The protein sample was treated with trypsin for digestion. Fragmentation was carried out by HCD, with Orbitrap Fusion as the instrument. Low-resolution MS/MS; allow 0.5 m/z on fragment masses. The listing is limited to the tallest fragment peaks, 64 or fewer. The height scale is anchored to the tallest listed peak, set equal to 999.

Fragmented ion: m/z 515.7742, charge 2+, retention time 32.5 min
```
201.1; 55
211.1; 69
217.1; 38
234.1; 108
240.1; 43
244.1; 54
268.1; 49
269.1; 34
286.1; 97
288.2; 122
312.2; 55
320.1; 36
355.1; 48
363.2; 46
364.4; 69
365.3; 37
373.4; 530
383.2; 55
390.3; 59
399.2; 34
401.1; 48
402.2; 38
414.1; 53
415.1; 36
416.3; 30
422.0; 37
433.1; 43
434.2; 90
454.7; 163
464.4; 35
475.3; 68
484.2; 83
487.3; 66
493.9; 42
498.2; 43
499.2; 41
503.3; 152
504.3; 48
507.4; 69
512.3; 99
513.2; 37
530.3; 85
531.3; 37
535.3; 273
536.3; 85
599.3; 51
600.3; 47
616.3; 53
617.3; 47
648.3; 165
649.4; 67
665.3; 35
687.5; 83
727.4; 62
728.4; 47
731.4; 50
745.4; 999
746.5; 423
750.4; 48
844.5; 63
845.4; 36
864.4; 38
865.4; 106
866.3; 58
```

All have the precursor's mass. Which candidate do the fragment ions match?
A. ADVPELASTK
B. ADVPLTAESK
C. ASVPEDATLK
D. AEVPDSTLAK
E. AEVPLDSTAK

B, namely ADVPLTAESK.

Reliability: 99%
Fragment ions:
234.1	y2
363.2	y3
434.2	y4
535.3	y5
648.3	y6
745.4	y7
373.4	y7++
844.5	y8
286.1	b3
383.2	b4
217.1	y2-NH3
727.4	y7-H2O
355.1	a4
536.3	y5 13C
649.4	y6 13C
746.5	y7 13C
845.4	y8 13C